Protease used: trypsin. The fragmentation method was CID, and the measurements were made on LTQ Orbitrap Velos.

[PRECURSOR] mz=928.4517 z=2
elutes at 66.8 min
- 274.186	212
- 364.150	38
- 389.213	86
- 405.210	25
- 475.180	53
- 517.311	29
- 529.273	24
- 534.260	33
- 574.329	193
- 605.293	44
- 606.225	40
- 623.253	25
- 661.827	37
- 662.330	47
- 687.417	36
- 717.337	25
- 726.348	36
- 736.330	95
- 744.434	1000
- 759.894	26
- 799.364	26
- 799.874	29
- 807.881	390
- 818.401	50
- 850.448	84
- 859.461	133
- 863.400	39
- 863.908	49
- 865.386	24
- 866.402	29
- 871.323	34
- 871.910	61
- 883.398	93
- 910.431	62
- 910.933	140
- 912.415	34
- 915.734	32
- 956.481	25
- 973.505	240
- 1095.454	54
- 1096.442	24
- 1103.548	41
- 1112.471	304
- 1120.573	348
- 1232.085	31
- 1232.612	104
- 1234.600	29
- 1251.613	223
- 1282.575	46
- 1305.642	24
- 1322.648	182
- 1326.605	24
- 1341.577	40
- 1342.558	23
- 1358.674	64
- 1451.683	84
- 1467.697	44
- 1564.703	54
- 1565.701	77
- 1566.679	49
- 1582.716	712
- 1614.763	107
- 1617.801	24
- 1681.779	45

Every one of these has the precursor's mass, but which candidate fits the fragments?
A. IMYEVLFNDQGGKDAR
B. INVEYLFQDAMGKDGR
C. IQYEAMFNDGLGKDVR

It is C, IQYEAMFNDGLGKDVR. The b and y ions that match come to 2 for A, 2 for B and 27 for C.

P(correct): 99%
Labelled peaks: 274.186 -> y2+, 364.150 -> YEA internal, 389.213 -> y3+, 405.210 -> b3+, 517.311 -> y4+, 534.260 -> b4+, 574.329 -> y5+, 605.293 -> b5+, 661.827 -> y12++, 662.330 -> y12++ iso1, 687.417 -> y6+, 717.337 -> y13-H2O++, 726.348 -> y13++, 736.330 -> b6+, 744.434 -> y7+, 799.364 -> y14-NH3++, 807.881 -> y14++, 859.461 -> y8+, 863.400 -> y15-NH3++, 863.908 -> y15-NH3++ iso1, 865.386 -> b7-H2O+, 871.910 -> y15++, 883.398 -> b7+, 956.481 -> y9-NH3+, 973.505 -> y9+, 1103.548 -> y10-NH3+, 1112.471 -> b9+, 1120.573 -> y10+, 1251.613 -> y11+, 1282.575 -> b11+, 1322.648 -> y12+, 1451.683 -> y13+, 1467.697 -> b13+, 1564.703 -> b14-H2O+, 1565.701 -> b14-NH3+, 1582.716 -> b14+, 1614.763 -> y14+, 1681.779 -> b15+